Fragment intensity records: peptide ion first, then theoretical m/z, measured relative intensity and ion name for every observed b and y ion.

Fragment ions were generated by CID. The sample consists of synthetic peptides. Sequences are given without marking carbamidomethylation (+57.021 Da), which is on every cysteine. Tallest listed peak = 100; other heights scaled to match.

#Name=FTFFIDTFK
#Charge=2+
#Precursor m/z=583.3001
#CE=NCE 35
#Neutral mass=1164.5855
"mass","RA","ion"
"249.123","27","b2"
"294.181","1","y2"
"395.229","8","y3"
"396.192","4","b3"
"459.242","17","y7^2"
"509.766","1","y8^2"
"510.256","17","y4"
"543.260","10","b4"
"623.340","23","y5"
"656.344","5","b5"
"770.408","39","y6"
"771.371","17","b6"
"917.477","100","y7"
"1018.524","4","y8"
"1019.487","4","b8"

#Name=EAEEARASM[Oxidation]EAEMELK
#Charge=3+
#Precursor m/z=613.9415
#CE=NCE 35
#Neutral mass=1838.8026
"mass","RA","ion"
"201.087","3","b2"
"260.197","17","y2"
"325.165","2","y5^2"
"330.130","9","b3"
"360.683","2","y6^2"
"389.239","12","y3"
"422.693","2","b8^2"
"425.205","6","y7^2"
"459.172","2","b4"
"496.211","4","b9^2"
"498.722","20","y8^2"
"520.280","42","y4"
"530.209","2","b5"
"542.238","32","y9^2"
"560.732","7","b10^2"
"577.757","10","y10^2"
"596.251","50","b11^2"
"649.323","100","y5"
"655.808","77","y11^2"
"660.772","5","b12^2"
"686.310","2","b6"
"691.326","96","y12^2"
"720.360","35","y6"
"726.292","4","b13^2"
"755.847","53","y13^2"
"757.348","13","b7"
"790.814","8","b14^2"
"820.369","41","y14^2"
"844.380","1","b8"
"847.356","7","b15^2"
"849.402","42","y7"
"855.887","4","y15^2"
"996.438","12","y8"
"1083.470","2","y9"

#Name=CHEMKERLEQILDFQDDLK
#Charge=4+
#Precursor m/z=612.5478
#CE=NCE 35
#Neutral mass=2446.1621
"mass","RA","ion"
"229.430","1","b5^3"
"260.197","4","y2"
"298.097","1","b2"
"375.224","2","y3"
"383.193","7","y6^2"
"427.139","1","b3"
"440.706","7","y7^2"
"447.873","6","b10^3"
"486.213","32","b7^2"
"490.251","9","y4"
"497.248","9","y8^2"
"523.262","49","b12^3"
"553.790","2","y9^2"
"558.180","2","b4"
"561.604","50","b13^3"
"618.309","5","y5"
"653.313","8","b15^3"
"671.306","26","b10^2"
"674.351","4","y16^3"
"686.275","1","b5"
"691.656","2","b16^3"
"727.848","100","b11^2"
"729.998","12","b17^3"
"765.378","15","y6"
"767.693","3","b18^3"
"784.390","16","b12^2"
"841.903","28","b13^2"
"880.405","56","y7"
"881.455","26","y14^2"
"915.437","2","b14^2"
"993.489","7","y8"
"1094.494","1","b17^2"

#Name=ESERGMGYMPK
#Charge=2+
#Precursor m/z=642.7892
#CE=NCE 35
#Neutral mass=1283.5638
"mass","RA","ion"
"244.166","34","y2"
"375.206","7","y3"
"470.231","9","y8^2"
"502.226","3","b4"
"534.752","2","y9^2"
"538.269","1","y4"
"569.736","2","b10^2"
"578.268","21","y10^2"
"595.291","5","y5"
"690.288","3","b6"
"747.309","2","b7"
"783.353","4","y7"
"910.372","17","b8"
"1041.413","100","b9"
"1138.466","1","b10"

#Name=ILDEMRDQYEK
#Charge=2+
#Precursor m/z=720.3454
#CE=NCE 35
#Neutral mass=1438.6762
"mass","RA","ion"
"227.175","3","b2"
"276.155","9","y2"
"342.202","6","b3"
"439.219","12","y3"
"471.245","2","b4"
"485.227","12","y7^2"
"501.240","2","b8^2"
"549.748","68","y8^2"
"567.277","39","y4"
"582.771","4","b9^2"
"602.285","2","b5"
"607.261","42","y9^2"
"647.293","5","b10^2"
"663.803","37","y10^2"
"682.304","12","y5"
"758.387","11","b6"
"838.405","9","y6"
"873.413","100","b7"
"969.446","26","y7"
"1001.472","34","b8"
"1098.488","10","y8"
"1164.535","49","b9"
"1213.515","36","y9"
"1293.578","70","b10"
"1326.599","3","y10"